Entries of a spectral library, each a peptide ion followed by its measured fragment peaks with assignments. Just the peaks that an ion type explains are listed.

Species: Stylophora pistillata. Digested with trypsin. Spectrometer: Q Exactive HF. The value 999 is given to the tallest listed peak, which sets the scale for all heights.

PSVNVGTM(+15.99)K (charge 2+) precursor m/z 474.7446
m/z:129.10 ab:750 ann:y1-H2O
m/z:130.09 ab:275 ann:y1-NH3
m/z:147.11 ab:566 ann:y1
m/z:157.10 ab:756 ann:a2
m/z:167.08 ab:577 ann:b2-H2O
m/z:185.09 ab:999 ann:b2
m/z:230.15 ab:80 ann:y2-CH4SO
m/z:258.14 ab:346 ann:int VGT
m/z:266.15 ab:382 ann:b3-H2O
m/z:284.16 ab:96 ann:b3
m/z:294.15 ab:253 ann:y2
m/z:301.15 ab:83 ann:int SVN
m/z:370.21 ab:131 ann:a4
m/z:388.22 ab:397 ann:y4-CH4SO
m/z:398.20 ab:301 ann:b4
m/z:442.75 ab:264 ann:prec-CH4SO++
m/z:452.22 ab:449 ann:y4
m/z:487.29 ab:105 ann:y5-CH4SO
m/z:497.27 ab:105 ann:b5
m/z:551.28 ab:324 ann:y5
m/z:601.33 ab:571 ann:y6-CH4SO
m/z:665.32 ab:505 ann:y6
m/z:700.40 ab:466 ann:y7-CH4SO
m/z:764.39 ab:402 ann:y7
m/z:787.43 ab:974 ann:y8-CH4SO
m/z:851.43 ab:648 ann:y8
Est. probability: 0.99